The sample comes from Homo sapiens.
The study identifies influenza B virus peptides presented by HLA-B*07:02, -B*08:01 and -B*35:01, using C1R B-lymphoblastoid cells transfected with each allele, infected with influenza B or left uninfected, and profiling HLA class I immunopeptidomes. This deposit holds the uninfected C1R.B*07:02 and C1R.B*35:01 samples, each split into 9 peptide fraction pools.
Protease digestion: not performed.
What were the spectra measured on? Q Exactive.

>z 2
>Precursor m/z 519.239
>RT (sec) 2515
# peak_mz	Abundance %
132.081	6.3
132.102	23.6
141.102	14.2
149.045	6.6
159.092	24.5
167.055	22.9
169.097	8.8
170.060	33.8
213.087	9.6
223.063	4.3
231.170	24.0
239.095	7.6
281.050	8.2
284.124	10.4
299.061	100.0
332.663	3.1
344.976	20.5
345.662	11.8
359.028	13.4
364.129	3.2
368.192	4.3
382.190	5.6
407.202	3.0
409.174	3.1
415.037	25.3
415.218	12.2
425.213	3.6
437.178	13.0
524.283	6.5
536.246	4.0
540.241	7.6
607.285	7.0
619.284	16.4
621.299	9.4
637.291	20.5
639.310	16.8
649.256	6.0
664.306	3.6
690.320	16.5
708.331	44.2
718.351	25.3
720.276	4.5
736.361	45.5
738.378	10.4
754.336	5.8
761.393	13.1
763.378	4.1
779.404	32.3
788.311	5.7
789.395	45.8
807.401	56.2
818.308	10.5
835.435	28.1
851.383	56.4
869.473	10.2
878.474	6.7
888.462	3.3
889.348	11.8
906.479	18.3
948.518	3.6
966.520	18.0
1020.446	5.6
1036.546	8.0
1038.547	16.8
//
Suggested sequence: WPDSHPDAL [fairly high]
Modified residues: none | Molecular formula: C47H64N12O15 | Theoretical neutral mass: 1036.4614 Da | Backbone bonds with an ion: 5 of 8 | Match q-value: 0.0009 | Protein: Geranylgeranyl transferase type-1 subunit beta (PGGT1B, P53609) | Protein positions: 312-320 | Organism: Homo sapiens | Measured neutral mass: 1036.463 Da | Order not fixed by the main ion series: S4-H5, P6-A8
Annotation:
m/z 132.102: y1
m/z 159.092: W immonium
m/z 415.218: y4
m/z 621.299: y6-H2O
m/z 639.310: y6
m/z 754.336: y7
m/z 851.383: y8